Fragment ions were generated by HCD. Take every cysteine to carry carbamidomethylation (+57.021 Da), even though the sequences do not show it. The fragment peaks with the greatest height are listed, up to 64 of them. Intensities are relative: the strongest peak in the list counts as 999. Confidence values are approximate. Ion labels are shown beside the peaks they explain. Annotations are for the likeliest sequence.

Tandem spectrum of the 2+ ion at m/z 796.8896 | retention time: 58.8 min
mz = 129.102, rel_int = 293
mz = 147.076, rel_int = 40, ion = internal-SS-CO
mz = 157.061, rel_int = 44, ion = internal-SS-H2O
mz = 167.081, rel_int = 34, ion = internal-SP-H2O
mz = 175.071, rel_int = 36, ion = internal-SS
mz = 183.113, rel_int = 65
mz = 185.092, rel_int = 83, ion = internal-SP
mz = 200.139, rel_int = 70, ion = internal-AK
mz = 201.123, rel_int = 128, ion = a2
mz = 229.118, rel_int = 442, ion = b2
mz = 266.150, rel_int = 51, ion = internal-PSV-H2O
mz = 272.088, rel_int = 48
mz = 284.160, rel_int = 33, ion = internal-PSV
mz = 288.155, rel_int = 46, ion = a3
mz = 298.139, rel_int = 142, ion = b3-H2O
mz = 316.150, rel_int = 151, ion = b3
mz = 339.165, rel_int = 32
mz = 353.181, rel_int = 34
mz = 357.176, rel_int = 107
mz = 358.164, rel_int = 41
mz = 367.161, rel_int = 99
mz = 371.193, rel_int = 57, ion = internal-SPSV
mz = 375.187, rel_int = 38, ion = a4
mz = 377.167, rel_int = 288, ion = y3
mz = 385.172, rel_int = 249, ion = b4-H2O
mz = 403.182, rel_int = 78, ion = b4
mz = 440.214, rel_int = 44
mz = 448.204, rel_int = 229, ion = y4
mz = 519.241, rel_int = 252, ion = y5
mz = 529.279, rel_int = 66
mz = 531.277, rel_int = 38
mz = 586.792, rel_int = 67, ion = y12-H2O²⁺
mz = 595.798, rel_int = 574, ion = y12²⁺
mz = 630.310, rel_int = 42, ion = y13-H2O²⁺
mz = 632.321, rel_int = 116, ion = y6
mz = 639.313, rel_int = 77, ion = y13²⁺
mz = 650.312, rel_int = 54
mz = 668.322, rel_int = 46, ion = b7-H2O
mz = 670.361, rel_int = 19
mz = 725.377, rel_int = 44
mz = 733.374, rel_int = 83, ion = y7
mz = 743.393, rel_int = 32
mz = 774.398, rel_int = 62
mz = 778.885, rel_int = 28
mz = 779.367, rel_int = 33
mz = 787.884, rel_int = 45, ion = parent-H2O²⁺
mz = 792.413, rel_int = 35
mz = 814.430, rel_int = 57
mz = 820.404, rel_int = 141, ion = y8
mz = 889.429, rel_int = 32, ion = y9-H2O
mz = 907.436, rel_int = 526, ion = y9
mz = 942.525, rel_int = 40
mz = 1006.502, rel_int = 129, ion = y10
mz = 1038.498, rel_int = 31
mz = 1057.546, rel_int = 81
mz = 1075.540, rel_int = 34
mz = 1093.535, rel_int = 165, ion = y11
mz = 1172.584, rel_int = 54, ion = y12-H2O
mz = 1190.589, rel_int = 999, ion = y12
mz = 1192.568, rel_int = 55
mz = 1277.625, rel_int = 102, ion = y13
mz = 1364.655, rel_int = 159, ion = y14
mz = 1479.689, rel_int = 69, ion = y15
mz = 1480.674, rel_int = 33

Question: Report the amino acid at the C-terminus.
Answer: Aspartate, i.e. D.

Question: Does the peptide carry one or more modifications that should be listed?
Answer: No modification to report.

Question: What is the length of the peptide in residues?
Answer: 16 residues in total.

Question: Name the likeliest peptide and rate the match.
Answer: LDSSPSVSSTLAAKDD, probability 0.99